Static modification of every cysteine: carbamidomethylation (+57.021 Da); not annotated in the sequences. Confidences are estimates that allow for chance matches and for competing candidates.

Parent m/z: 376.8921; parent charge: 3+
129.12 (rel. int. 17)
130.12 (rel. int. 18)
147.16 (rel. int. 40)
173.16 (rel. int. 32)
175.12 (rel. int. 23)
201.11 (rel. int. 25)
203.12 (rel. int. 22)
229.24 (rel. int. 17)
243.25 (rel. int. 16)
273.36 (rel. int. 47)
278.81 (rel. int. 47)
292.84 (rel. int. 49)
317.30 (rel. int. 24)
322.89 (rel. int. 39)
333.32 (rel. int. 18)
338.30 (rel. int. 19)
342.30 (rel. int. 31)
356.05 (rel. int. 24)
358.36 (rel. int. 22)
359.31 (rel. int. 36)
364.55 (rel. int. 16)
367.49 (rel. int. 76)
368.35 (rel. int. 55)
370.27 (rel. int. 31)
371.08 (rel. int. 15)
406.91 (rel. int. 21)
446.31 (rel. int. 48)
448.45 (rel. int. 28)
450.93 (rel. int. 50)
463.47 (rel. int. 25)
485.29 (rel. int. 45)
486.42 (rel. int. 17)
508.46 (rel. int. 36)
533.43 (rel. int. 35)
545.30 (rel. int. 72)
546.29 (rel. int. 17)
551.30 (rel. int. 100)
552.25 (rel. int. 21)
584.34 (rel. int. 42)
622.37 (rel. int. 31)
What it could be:
1. VKDAAVVEGIK (confidence 99%)
Modified residues: none; Formula: C50H89N13O16; Calculated monoisotopic mass: 1127.6550 Da; Precursor error: -0.5 ppm; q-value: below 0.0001; Observed mass: 1127.654 Da; Residues whose order the peaks leave open: V1-A4, G9-I10
Interpreted peaks:
* 147.16 = y1+
* 317.30 = y3+
* 446.31 = y4+
* 545.30 = y5+
* 273.36 = y5++
* 322.89 = y6++
* 358.36 = y7++
* 485.29 = b5+
* 584.34 = b6+
* 292.84 = b6++
* 342.30 = b7++
* 406.91 = b8++
* 129.12 = y1-H2O+
* 130.12 = y1-NH3+
* 333.32 = b7-H2O++
* 243.25 = b5++ or y2-NH3+
* 486.42 = b5+ isotope
* 546.29 = y5+ isotope

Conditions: The material is from Magallana gigas. Recorded for this sample: material: gill mitochondria; extract: phosphoprotein-enriched mitochondrial proteins. Cleaved with trypsin. Fragment masses are of low resolution, good to about 0.5 m/z.